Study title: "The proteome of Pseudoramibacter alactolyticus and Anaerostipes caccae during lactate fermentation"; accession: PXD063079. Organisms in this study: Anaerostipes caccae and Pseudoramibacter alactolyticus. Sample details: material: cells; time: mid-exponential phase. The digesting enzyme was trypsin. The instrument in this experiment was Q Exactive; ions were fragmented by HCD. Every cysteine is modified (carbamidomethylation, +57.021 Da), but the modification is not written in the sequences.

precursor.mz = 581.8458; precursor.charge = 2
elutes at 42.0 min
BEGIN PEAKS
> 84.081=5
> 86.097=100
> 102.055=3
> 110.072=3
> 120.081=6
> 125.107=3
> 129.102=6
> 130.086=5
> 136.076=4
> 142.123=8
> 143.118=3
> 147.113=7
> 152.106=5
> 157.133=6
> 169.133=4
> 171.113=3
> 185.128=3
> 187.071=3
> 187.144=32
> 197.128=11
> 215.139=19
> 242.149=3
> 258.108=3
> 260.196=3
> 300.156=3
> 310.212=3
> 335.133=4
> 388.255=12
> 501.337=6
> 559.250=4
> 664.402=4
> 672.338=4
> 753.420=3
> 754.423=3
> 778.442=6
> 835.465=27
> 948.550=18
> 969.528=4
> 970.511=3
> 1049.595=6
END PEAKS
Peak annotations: y1 +K 147.113 | y2 +L 260.196 | y4 +GA 388.255 | y5 +L 501.337 | y6 +Y 664.402 | y7 +N 778.442 | y8 +G 835.465 | y9 +L 948.550 | y10 +T 1049.595 | b2 +IT 215.139 | y1-H2O 129.102 | y1-NH3 130.086 | b2-H2O 197.128 | b3-H2O 310.212 | a2 187.144 | int LG-CO 143.118 | int AL-CO 157.133 | int LG 171.113 | int AL 185.128 | int LGA 242.149 | int GNY 335.133 | K-NH3 immonium 84.081 | L/I immonium 86.097 | Y immonium 136.076
Best hit: ITLGNYLGALK
Estimated probability: 99%
PTMs: none
Calculated monoisotopic mass: 1161.6758 Da
Matched intensity: 83%
Measured neutral mass: 1161.677 Da
Cleavage: one end was not made by the enzyme